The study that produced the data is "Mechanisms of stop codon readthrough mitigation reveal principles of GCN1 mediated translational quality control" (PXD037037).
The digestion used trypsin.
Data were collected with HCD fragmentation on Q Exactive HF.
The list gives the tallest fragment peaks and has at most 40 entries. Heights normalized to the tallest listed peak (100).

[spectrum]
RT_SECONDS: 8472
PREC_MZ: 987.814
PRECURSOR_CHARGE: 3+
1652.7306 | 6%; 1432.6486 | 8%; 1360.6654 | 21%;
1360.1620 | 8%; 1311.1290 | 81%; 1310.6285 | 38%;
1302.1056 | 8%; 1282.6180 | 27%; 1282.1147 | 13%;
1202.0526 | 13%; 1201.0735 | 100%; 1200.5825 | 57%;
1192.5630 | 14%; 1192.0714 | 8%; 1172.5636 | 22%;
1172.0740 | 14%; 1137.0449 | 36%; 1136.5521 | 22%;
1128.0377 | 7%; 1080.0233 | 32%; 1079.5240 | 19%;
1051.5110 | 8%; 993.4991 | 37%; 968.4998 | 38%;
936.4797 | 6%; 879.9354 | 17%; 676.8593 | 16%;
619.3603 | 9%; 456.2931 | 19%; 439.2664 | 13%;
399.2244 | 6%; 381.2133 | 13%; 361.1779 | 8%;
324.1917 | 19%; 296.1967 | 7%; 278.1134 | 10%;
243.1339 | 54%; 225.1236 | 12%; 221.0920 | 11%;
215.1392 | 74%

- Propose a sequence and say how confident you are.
  1. ELVGYGANGDNIYQDRLDYWYPAIR | 99%

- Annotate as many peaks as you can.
  1311.1290 [y22++ M+1]; 215.1392 [a2]; 1200.5825 [y20++]; 243.1339 [b2]; 968.4998 [y7]; 1310.6285 [y22++]; 993.4991 [y15++]; 1137.0449 [y18++ M+1]; 1080.0233 [y17++ M+1]; 1282.6180 [y21++ M+1]; 1136.5521 [y18++]; 1360.6654 [y23++ M+1]; 456.2931 [y4]; 324.1917 [b3-H2O]; 1079.5240 [y17++]; 879.9354 [y13++]; 676.8593 [y10++]; 1172.0740 [y19++]; 1192.5630 [y20-NH3++ M+1]; 381.2133 [b4-H2O]; 439.2664 [y4-NH3]; 1282.1147 [y21++]; 225.1236 [b2-H2O]; 221.0920 [int GY]; 278.1134 [int GYG]; 619.3603 [y5]; 1360.1620 [y23++]; 1192.0714 [y20-NH3++]; 1302.1056 [b22++]; 1128.0377 [y18-NH3++]; 399.2244 [b4]; 936.4797 [y14++]

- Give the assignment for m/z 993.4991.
  m/z 993.4991 = y15++; the last 15 residues (NIYQDRLDYWYPAIR), charge 2+.

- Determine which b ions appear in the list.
  b2, b4 and b22.